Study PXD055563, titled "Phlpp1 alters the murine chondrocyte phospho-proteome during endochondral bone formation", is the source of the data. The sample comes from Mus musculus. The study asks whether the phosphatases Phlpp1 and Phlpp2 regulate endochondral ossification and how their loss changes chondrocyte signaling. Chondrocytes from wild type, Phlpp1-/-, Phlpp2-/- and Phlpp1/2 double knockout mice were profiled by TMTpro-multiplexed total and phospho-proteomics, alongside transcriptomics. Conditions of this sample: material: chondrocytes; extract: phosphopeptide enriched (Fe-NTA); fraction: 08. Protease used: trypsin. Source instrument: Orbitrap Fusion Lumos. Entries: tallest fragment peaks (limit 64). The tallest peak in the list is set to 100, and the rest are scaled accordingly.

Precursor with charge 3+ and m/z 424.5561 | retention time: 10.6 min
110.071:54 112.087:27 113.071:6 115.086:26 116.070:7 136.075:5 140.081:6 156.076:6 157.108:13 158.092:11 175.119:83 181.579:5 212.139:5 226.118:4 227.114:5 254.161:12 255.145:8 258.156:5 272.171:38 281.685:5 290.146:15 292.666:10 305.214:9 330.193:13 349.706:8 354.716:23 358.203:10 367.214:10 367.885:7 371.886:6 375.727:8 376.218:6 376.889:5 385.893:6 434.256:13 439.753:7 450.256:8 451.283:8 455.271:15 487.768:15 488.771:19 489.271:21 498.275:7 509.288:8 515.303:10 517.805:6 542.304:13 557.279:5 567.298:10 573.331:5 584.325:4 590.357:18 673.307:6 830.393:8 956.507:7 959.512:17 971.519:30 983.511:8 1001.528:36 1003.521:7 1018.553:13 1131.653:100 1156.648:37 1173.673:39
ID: (tmtpro)-ERS(ph)RSPR
Probability correct: 70%
Could also be: (tmtpro)-ERSRS(ph)PR (prob. 30%)
The site of the modification is ambiguous.
Taxon: Mus musculus
What each peak is (first sequence):
m/z 112.087: R-NH3 immonium
m/z 157.108: y1-H2O
m/z 158.092: y1-NH3
m/z 175.119: y1
m/z 254.161: y2-H2O
m/z 255.145: y2-NH3
m/z 258.156: y4++
m/z 272.171: y2
m/z 292.666: y5-H3PO4++
m/z 305.214: whole tag
m/z 330.193: b3-H3PO4++
m/z 434.256: b1
m/z 498.275: y4-NH3
m/z 515.303: y4
m/z 573.331: b2-NH3
m/z 584.325: y5-H3PO4
m/z 590.357: b2